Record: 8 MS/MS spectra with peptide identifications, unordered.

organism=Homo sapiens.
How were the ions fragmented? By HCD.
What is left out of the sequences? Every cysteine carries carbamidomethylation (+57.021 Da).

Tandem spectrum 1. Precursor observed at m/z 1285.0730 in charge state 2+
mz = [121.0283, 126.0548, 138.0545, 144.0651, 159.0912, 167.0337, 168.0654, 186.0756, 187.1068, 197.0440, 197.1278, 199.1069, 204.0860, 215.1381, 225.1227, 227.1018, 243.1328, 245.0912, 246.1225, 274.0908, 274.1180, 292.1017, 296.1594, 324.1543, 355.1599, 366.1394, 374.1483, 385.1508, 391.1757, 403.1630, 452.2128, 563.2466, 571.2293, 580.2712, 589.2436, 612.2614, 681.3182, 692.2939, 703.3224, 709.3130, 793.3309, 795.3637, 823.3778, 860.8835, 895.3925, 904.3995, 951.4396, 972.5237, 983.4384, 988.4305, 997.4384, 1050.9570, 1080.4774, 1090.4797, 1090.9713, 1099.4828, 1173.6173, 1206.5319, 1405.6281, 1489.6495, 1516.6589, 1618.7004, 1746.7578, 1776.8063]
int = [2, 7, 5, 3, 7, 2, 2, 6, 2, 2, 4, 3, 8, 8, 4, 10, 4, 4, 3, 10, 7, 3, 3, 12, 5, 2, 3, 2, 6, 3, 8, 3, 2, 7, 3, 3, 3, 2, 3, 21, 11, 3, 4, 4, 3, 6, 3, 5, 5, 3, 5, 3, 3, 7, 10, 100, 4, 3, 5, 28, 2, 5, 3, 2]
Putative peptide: ELEPPEQQEPGERQEPSMSWW
Confidence: 90%
Other candidates: nothing close
Intensity explained: 70% | Protein's organism: Homo sapiens
Ion assignments: y18++ = 1099.4828, y12 = 1489.6495, PPEQQE internal = 709.3130, EPP internal = 324.1543, y6 = 793.3309, y18-NH3++ = 1090.9713, EP internal = 227.1018, PPEQ internal = 452.2128, a2 = 215.1381, PPEQQ internal = 580.2712, imm(W) = 159.0912, SW internal = 274.1180, y18-H2O++ = 1090.4797, y2 = 391.1757, y13 = 1618.7004, PEQ internal = 355.1599, b2 = 243.1328, b2-H2O = 225.1227, b7 = 823.3778, b9 = 1080.4774, y14 = 1746.7578, SW-CO internal = 246.1225, y9 = 1206.5319, y17++ = 1050.9570, PSMS internal = 403.1630, PSMSW internal = 589.2436, b8 = 951.4396, EP-CO internal = 199.1069, PEQQE internal = 612.2614, b15 = 1776.8063

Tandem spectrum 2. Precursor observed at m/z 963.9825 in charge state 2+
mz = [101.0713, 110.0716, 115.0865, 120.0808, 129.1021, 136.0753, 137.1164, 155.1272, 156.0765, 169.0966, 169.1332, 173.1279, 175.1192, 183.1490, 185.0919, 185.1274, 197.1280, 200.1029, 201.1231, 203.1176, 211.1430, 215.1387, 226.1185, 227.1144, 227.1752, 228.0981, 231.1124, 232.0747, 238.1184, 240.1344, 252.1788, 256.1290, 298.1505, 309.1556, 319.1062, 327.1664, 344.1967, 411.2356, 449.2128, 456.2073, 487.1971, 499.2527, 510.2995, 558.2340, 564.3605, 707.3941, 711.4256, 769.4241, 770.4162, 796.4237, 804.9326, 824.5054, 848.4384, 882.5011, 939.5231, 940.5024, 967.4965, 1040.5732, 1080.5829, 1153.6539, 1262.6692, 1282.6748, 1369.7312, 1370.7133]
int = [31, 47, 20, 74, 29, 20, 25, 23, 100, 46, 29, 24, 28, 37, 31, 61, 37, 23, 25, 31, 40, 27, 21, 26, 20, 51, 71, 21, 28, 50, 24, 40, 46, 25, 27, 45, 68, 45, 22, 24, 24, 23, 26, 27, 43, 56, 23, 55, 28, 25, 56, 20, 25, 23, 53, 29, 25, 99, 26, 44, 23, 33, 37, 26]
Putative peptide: ACSPAASEITGLSTAVLAAH
Confidence: 99%
Other candidates: nothing close
Intensity explained: 41% | Protein's organism: Homo sapiens
Ion assignments: y1 = 156.0765, y11 = 1040.5732, y17++ = 804.9326, y8 = 769.4241, y10 = 939.5231, PAA internal = 240.1344, imm(H) = 110.0716, y3 = 298.1505, SPAA internal = 327.1664, y4 = 411.2356, y12 = 1153.6539, SPA internal = 256.1290, y14 = 1369.7312, SPA-H2O internal = 238.1184, b6 = 558.2340, b3 = 319.1062, y2 = 227.1144, y5 = 510.2995, b5 = 487.1971, PAASE internal = 456.2073, y9 = 882.5011, b2 = 232.0747

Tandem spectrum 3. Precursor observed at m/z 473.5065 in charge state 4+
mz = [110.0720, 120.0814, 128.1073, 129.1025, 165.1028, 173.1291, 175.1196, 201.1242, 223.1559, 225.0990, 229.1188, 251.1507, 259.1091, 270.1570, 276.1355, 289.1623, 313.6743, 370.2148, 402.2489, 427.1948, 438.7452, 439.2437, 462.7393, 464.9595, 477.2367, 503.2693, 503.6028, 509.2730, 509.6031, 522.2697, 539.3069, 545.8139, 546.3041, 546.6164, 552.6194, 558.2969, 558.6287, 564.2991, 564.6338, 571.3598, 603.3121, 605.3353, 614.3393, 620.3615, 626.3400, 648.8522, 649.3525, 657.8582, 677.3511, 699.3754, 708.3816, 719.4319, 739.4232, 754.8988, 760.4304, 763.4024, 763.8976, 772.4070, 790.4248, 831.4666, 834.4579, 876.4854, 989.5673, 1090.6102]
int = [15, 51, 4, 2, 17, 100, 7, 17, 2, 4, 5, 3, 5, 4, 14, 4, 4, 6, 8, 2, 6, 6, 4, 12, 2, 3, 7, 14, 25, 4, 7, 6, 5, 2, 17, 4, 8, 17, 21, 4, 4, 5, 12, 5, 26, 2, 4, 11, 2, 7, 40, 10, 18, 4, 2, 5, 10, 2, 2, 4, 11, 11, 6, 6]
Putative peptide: SLFQTSHTLHLSHLNR
Confidence: 99%
Other candidates: nothing close
Intensity explained: 71% | Protein's organism: Homo sapiens
Ion assignments: a2 = 173.1291, imm(F) = 120.0814, y12++ = 708.3816, y5 = 626.3400, y14+++ 13C = 564.6338, y6 = 739.4232, b2 = 201.1242, y14+++ = 564.2991, imm(H) = 110.0720, FQ internal = 276.1355, y10++ = 614.3393, y11++ = 657.8582, y7 = 876.4854, y13-NH3++ = 763.8976, y3 = 402.2489, y1 = 175.1196, y12-H2O++ = 699.3754, y4 = 539.3069, y7++ 13C = 439.2437, y8 = 989.5673, y9 = 1090.6102, y9++ = 545.8139, y7++ = 438.7452, y6++ = 370.2148, y10-H2O++ = 605.3353, y13-H2O++ = 763.4024, y2 = 289.1623, SH internal = 225.0990, y4++ = 270.1570, y5++ = 313.6743, LH internal = 251.1507, y13++ = 772.4070, y11-H2O++ = 648.8522, TSHT internal = 427.1948, LH-CO internal = 223.1559

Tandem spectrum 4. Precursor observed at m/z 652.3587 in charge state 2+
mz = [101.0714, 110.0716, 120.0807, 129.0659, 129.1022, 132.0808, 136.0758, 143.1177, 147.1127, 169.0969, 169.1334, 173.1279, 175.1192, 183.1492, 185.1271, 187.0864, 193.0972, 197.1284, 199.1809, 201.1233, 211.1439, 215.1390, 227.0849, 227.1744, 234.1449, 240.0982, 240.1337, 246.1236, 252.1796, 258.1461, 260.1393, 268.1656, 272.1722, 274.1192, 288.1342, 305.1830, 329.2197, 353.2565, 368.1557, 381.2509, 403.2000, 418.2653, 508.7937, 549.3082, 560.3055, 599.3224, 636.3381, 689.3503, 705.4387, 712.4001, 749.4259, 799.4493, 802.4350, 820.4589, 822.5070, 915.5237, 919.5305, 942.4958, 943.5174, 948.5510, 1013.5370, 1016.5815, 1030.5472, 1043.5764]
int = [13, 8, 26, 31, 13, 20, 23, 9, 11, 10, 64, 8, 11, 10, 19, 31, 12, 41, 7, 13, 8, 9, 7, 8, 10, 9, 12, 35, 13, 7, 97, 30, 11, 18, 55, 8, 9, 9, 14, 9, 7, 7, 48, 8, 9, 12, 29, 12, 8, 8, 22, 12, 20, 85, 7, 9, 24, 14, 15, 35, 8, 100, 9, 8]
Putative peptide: TWPVAISMLASK
Confidence: 99%
Other candidates: nothing close
Intensity explained: 57% | Protein's organism: Homo sapiens
Ion assignments: y10 = 1016.5815, a2 = 260.1393, y8 = 820.4589, PV-CO internal = 169.1334, b2 = 288.1342, y10++ = 508.7937, PV internal = 197.1284, PVA internal = 268.1656, y6 = 636.3381, y9 = 919.5305, y7 = 749.4259, AI internal = 185.1271, IS internal = 201.1233, y1-H2O = 129.1022, PVAISM internal = 599.3224, y1 = 147.1127, y2 = 234.1449, PVAI internal = 381.2509, y3 = 305.1830, IS-CO internal = 173.1279, y5 = 549.3082, y4 = 418.2653, AISM internal = 403.2000

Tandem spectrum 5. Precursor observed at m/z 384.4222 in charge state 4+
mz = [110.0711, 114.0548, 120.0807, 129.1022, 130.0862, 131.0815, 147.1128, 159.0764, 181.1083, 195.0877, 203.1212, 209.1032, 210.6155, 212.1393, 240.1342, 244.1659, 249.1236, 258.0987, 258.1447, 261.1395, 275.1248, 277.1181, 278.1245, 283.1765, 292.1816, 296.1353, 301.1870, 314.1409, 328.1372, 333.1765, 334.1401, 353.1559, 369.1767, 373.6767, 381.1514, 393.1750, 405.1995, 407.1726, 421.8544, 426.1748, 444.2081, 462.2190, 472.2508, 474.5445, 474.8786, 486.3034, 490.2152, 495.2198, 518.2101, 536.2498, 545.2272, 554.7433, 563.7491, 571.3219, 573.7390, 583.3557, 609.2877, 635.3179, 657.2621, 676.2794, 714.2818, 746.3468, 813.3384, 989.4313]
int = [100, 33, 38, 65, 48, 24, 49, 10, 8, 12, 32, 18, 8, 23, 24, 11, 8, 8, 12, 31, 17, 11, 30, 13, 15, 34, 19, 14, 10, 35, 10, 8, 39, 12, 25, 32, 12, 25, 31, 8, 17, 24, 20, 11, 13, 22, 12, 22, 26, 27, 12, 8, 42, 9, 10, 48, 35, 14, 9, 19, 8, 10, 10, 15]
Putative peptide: [Acetyl]-ASAHHGGEHFEGEK
Confidence: 99%
Other candidates: nothing close
Intensity explained: 51% | Protein's organism: Homo sapiens
Ion assignments: imm(H) = 110.0711, y1-H2O = 129.1022, y1 = 147.1128, y1-NH3 = 130.0862, y10++ = 563.7491, imm(F) = 120.0807, y5 = 609.2877, y3 = 333.1765, SAH internal = 296.1353, b1 = 114.0548, y11+++ = 421.8544, SAH-H2O internal = 278.1245, HGGE internal = 381.1514, y4 = 462.2190, y9++ = 495.2198, y4-H2O = 444.2081, y9 = 989.4313, y13+++ 13C = 474.8786, y6++ = 373.6767, y2-H2O = 258.1447, y13+++ = 474.5445, y6 = 746.3468, FEG internal = 334.1401, y10-H2O++ = 554.7433

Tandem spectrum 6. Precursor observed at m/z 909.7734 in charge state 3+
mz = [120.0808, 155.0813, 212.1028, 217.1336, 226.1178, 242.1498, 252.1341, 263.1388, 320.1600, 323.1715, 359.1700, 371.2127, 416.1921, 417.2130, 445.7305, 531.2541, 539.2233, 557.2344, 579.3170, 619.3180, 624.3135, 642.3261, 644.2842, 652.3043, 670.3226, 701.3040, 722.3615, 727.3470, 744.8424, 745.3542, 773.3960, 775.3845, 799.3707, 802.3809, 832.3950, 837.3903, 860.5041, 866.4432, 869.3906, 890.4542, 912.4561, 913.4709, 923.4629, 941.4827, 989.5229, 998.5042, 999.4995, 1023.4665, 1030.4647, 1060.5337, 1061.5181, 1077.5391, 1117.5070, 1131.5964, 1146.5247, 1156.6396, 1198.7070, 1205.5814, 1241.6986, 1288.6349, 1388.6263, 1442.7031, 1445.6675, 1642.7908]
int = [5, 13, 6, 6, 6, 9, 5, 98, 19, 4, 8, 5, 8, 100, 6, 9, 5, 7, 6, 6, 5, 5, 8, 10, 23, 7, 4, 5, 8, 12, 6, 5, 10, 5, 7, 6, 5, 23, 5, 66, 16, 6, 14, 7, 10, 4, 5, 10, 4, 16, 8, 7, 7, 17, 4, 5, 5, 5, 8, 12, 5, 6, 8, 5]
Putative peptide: IEGPLCPVGPGPGGPGPAGPMGPFNPGPF
Confidence: 90%
Other candidates: nothing close
Intensity explained: 53% | Protein's organism: Homo sapiens
Ion assignments: y4 = 417.2130, y2 = 263.1388, b6 = 670.3226, b8 = 866.4432, y3 = 320.1600, b9 = 923.4629, GP internal = 155.0813, b14 = 1288.6349, y5 = 531.2541, PFN internal = 359.1700, GPFN internal = 416.1921, PMGPFN internal = 644.2842, y8 = 832.3950, y11 = 1117.5070, b11 = 1077.5391, b16 = 1442.7031, NP internal = 212.1028, GPA internal = 226.1178, imm(F) = 120.0808, PGP internal = 252.1341, a6 = 642.3261, PLCPVG internal = 624.3135, PGPA internal = 323.1715

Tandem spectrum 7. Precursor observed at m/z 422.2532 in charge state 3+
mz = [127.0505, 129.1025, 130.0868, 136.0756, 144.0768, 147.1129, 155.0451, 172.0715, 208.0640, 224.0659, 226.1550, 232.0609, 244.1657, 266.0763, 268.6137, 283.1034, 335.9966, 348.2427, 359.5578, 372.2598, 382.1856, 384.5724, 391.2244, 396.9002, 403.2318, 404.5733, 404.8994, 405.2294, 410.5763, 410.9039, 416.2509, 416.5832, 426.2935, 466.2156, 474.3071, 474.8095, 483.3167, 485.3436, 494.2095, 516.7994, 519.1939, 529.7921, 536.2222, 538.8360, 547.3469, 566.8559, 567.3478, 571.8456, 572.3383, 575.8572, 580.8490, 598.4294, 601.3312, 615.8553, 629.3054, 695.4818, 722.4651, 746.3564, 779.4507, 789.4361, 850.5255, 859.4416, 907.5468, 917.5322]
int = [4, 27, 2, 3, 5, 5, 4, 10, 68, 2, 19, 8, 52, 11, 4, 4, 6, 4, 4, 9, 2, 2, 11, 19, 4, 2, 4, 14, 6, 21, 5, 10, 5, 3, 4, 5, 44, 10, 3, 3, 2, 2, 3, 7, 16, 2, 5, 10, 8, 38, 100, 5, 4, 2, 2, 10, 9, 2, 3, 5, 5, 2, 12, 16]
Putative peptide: NGQNRPLIKPK
Confidence: 99%
Other candidates: nothing close
Intensity explained: 42%
Ion assignments: y2 = 244.1657, y8++ = 483.3167, y10++ = 575.8572, y1-H2O = 129.1025, y2-H2O = 226.1550, y9++ = 547.3469, parent-NH3+++ = 416.5832, y6 = 695.4818, y4 = 485.3436, b2 = 172.0715, y3 = 372.2598, y9-NH3++ = 538.8360, y1 = 147.1129, y10-NH3++ = 567.3478, y7++ = 426.2935, a2 = 144.0768, parent-H2O+++ = 416.2509, y5 = 598.4294, b2-NH3 = 155.0451, b3-NH3 = 283.1034, y6++ = 348.2427, y1-NH3 = 130.0868

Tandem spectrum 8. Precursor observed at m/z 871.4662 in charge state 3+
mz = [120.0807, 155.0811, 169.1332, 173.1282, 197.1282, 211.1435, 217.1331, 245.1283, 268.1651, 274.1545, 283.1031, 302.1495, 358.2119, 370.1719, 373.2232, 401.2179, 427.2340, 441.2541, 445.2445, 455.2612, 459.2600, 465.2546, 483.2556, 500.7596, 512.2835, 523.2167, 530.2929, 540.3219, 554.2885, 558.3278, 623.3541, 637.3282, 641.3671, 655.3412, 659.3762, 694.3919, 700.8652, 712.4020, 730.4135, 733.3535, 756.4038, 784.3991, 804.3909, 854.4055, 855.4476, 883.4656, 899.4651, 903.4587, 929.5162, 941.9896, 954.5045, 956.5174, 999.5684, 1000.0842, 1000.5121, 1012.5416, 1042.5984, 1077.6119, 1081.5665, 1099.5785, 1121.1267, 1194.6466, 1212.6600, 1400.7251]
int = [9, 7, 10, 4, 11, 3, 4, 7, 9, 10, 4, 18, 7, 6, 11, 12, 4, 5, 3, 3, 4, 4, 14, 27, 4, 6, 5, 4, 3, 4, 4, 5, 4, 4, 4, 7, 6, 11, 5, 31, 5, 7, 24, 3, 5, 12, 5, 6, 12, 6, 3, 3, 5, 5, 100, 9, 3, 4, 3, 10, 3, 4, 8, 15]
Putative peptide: SLPFLTAPGSQLPGFVPVAPICTDK
Confidence: 90%
Other candidates: nothing close
Intensity explained: 74% | Protein's organism: Homo sapiens
Ion assignments: y9 = 1000.5121, y6 = 733.3535, y9++ = 500.7596, y7 = 804.3909, PGF internal = 302.1495, y13 = 1400.7251, PGSQL internal = 483.2556, PGFV internal = 401.2179, VP internal = 197.1282, b7-H2O = 712.4020, b11 = 1099.5785, VP-CO internal = 169.1332, imm(F) = 120.0807, LPG internal = 268.1651, b12 = 1212.6600, PG internal = 155.0811, LPF internal = 358.2119, PF internal = 245.1283, y13++ = 700.8652, y8 = 903.4587, y18++ = 941.9896, PGSQ internal = 370.1719, y4 = 523.2167, PFLTA internal = 530.2929, b7 = 730.4135, b4-H2O = 427.2340, b12-H2O = 1194.6466, b5-H2O = 540.3219, b6-H2O = 641.3671, a2 = 173.1282, PFLT internal = 459.2600, b6 = 659.3762, PF-CO internal = 217.1331, b5 = 558.3278, b4 = 445.2445, LP internal = 211.1435, b11-H2O = 1081.5665